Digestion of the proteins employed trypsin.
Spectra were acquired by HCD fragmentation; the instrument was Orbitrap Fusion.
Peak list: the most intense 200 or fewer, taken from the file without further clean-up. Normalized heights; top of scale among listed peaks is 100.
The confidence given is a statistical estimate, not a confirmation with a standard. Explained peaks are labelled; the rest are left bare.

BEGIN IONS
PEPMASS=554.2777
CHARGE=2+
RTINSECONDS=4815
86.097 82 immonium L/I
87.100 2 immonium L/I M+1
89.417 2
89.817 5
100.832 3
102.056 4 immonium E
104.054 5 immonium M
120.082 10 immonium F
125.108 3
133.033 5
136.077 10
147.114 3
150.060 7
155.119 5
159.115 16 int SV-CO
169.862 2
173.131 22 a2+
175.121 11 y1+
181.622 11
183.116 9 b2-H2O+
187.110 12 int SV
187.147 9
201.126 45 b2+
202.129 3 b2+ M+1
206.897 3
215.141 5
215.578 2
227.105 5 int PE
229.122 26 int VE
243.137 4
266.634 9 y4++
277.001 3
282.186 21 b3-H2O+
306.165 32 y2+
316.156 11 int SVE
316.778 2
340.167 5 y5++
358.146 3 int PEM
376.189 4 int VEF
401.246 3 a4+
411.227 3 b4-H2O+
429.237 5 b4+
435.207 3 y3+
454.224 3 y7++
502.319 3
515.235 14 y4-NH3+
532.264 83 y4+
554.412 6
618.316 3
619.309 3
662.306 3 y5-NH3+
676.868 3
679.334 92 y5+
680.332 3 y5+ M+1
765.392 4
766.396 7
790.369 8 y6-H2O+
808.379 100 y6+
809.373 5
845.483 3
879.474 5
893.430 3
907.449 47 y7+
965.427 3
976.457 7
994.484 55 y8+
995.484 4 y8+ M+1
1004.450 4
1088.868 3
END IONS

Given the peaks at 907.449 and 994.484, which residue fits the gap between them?
The distance between the peaks is 87.035, which fits the residue mass of serine (S), 87.032.

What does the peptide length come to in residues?
Number of residues: 9.

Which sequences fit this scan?
LSVEFPEMR
How sure: 0.99

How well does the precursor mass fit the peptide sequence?
The calculated m/z comes out at 554.2788, for an error of -2.0 ppm.

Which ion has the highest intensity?
Identity of m/z 808.379: y6+ - the last 6 residues (EFPEMR), charge 1+.

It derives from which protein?
CDK5RAP1-like protein (At4g36390, Q8H0V1), residues 384 to 392 (other genes whose proteins hold it: 1).

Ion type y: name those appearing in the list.
y1, y2, y3, y4, y5, y6, y7 and y8.